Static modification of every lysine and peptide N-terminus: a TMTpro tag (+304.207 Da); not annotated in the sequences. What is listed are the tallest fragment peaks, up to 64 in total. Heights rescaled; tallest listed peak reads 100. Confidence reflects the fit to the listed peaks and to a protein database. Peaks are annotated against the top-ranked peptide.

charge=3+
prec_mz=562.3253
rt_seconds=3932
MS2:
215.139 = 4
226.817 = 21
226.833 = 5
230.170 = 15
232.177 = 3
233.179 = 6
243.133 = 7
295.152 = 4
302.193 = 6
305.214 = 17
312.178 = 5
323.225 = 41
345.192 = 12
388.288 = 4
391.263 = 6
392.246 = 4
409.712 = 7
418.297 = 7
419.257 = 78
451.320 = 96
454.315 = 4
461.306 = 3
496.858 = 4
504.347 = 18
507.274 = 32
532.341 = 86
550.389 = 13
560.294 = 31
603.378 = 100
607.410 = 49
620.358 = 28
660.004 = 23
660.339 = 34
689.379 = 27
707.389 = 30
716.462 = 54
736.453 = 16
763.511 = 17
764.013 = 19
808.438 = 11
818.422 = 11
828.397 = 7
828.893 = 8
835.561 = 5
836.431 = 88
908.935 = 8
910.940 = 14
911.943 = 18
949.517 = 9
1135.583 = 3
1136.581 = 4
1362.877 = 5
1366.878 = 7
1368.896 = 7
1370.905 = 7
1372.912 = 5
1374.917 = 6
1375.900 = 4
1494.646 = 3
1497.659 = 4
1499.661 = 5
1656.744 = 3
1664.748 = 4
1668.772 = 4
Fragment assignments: 305.21 -> intact tag; 392.25 -> b1; 451.32 -> y1; 507.27 -> b2; 550.39 -> y2; 607.41 -> y3; 620.36 -> b3; 689.38 -> b4-18; 707.39 -> b4; 736.45 -> y4; 808.44 -> a5; 818.42 -> b5-18; 836.43 -> b5; 949.52 -> b6; 1135.58 -> b8; 1136.58 -> b8 iso1
Top hit: SDLSELEGVK
Est. probability: 0.99
Formula: C61[13C]14H127N13[15N]4O25
Intensity explained: 37%
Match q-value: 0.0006
Source protein: Dihydroflavonol-4-reductase (dfrA, Q6MRE5)
Location: 36-45
Protein's organism: Bdellovibrio bacteriovorus

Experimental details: The sample was obtained from Bdellovibrio bacteriovorus HD100. Conditions of this sample: strain: HD100 and K-12 MG1655; material: cell pellet; genotype: wild type; medium: Ca/HEPES buffer. The peptides result from digestion with trypsin. Mass spectrometer: Orbitrap Fusion Lumos.